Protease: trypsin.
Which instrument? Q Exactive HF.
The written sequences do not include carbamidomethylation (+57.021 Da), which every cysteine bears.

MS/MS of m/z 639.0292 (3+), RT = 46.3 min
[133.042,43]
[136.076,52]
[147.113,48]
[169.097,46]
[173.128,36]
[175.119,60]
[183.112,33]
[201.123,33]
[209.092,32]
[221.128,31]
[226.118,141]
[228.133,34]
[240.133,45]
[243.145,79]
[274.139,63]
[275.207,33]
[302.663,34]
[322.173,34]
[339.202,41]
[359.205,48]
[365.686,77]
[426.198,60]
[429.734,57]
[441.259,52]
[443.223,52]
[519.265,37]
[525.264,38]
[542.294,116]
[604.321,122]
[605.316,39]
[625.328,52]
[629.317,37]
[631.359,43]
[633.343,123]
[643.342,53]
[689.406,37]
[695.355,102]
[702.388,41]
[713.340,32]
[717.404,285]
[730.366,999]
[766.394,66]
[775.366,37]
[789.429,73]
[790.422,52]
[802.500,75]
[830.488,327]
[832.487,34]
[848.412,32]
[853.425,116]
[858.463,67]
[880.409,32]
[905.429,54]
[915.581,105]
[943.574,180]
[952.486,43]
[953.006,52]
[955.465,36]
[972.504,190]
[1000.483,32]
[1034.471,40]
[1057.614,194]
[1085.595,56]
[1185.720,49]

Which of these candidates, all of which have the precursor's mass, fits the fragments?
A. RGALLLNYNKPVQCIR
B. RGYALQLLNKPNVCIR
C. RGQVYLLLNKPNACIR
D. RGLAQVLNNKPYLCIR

(C)
How many b and y ions match? 1 for A, 1 for B, 17 for C and 1 for D.

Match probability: 0.99
Fragment assignments: y1 at 175.119 | y4 at 519.265 | y6 at 730.366 | y6^2 at 365.686 | y7 at 858.463 | y7^2 at 429.734 | y8 at 972.504 | y9 at 1085.595 | b4 at 441.259 | b5 at 604.321 | b5^2 at 302.663 | b6 at 717.404 | b6^2 at 359.205 | b7 at 830.488 | b8 at 943.574 | b9 at 1057.614 | b10 at 1185.720 | y6-NH3 at 713.340 | y8-NH3 at 955.465 | a6 at 689.406 | a8 at 915.581 | QV internal at 228.133 | NK internal at 243.145 | C(cam) immonium at 133.042 | Y immonium at 136.076